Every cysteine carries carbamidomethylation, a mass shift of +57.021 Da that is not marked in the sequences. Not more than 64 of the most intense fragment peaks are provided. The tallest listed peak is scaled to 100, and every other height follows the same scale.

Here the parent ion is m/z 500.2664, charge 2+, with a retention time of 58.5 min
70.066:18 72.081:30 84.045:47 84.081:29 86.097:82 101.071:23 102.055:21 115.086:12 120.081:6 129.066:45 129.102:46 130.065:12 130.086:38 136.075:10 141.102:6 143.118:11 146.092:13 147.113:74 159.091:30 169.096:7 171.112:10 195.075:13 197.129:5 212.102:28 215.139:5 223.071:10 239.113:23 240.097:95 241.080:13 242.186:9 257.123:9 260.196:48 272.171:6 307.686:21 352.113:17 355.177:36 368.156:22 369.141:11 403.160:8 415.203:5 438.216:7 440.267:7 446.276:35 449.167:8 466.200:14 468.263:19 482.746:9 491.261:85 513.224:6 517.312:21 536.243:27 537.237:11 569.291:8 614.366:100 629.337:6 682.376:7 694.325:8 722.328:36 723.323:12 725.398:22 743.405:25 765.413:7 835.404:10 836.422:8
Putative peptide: QQEPAWLK
How sure: confident, 99%
Elemental formula: C46H70N12O13; Monoisotopic mass: 998.5185 Da; Bond coverage: 6 of 7; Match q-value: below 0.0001; Protein match: FeS assembly protein SufD (BATR1942_14265, A0ABM5M137); Location: 21-28; Order not fixed by the main ion series: none
Fragment assignments:
70.066 18 imm(P)
72.081 30 ?
84.045 47 imm(E-H2O)
84.081 29 imm(K-NH3)
86.097 82 imm(L/I)
101.071 23 a1
102.055 21 imm(E)
115.086 12 ?
120.081 6 ?
129.066 45 ?
129.102 46 y1-H2O
130.065 12 ?
130.086 38 y1-NH3
136.075 10 ?
141.102 6 PA-CO internal
143.118 11 ?
146.092 13 ?
147.113 74 y1
159.091 30 imm(W)
169.096 7 PA internal
171.112 10 ?
195.075 13 ?
197.129 5 ?
212.102 28 ?
215.139 5 ?
223.071 10 ?
239.113 23 b2-H2O
240.097 95 b2-NH3
241.080 13 ?
242.186 9 y2-H2O
257.123 9 b2
260.196 48 y2
272.171 6 ?
307.686 21 y5²⁺
352.113 17 ?
355.177 36 PAW internal
368.156 22 b3-H2O
369.141 11 b3-NH3
403.160 8 ?
415.203 5 ?
438.216 7 ?
440.267 7 ?
446.276 35 y3
449.167 8 ?
466.200 14 ?
468.263 19 PAWL internal
482.746 9 ?
491.261 85 precursor-H2O²⁺
513.224 6 ?
517.312 21 y4
536.243 27 b5-H2O
537.237 11 ?
569.291 8 ?
614.366 100 y5
629.337 6 ?
682.376 7 ?
694.325 8 ?
722.328 36 b6-H2O
723.323 12 ?
725.398 22 y6-H2O
743.405 25 y6
765.413 7 ?
835.404 10 b7-H2O
836.422 8 ?

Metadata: Origin (species): Bacillus atrophaeus ATCC 9372. Sample details: strain: ATCC 9372; material: spores; extract: SDS-PAGE single band, trypsin digest. Proteins were subjected to digestion with trypsin. Measured on Q Exactive HF.